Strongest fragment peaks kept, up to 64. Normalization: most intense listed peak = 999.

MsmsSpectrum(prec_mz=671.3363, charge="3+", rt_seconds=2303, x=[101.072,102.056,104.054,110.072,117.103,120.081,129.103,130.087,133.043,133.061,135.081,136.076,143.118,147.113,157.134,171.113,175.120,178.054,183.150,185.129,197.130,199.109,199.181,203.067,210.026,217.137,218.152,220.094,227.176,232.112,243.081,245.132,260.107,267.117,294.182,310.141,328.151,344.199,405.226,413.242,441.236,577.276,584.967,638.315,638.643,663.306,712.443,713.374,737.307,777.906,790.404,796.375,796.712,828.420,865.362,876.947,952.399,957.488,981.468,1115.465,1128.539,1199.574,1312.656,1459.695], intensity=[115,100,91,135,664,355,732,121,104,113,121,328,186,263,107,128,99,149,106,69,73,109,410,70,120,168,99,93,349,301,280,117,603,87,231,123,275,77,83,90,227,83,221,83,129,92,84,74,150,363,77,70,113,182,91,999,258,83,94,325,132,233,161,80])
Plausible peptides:
1. VC[+57.0215]PTEIIAFSDRAEEFK (secure, 99%)
Chemical formula: C89H138N22O29S; Precursor mass error: +7.4 ppm; Backbone bonds with an ion: 10 of 16; Source protein: Peroxiredoxin-1 (PRDX1, Q06830)
Fragment ions: immonium E (102.056) | immonium F (120.081) | y1-H2O (129.103) | y1-NH3 (130.087) | immonium C(cam) (133.043) | y1 (147.113) | a2 (232.112) | b2 (260.107) | y2 (294.182) | PTE-H2O internal (310.141) | PTE internal (328.151) | PTEI internal (441.236) | y15+++ (584.967) | y16+++ (638.315) | y12++ (713.374) | y14++ (828.420) | y15++ (876.947) | y8 (981.468) | y9 (1128.539) | y10 (1199.574) | y11 (1312.656)

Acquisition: Organism: Homo sapiens. Conditions of this sample: strain: HUVEC; material: endothelial cell lysate immunoprecipitate; treatment: untreated; time: 0 min; extract: control IP (mouse IgG); method: nanoLC-MS/MS Q Exactive, label-free DDA. Fragmentation was done with HCD.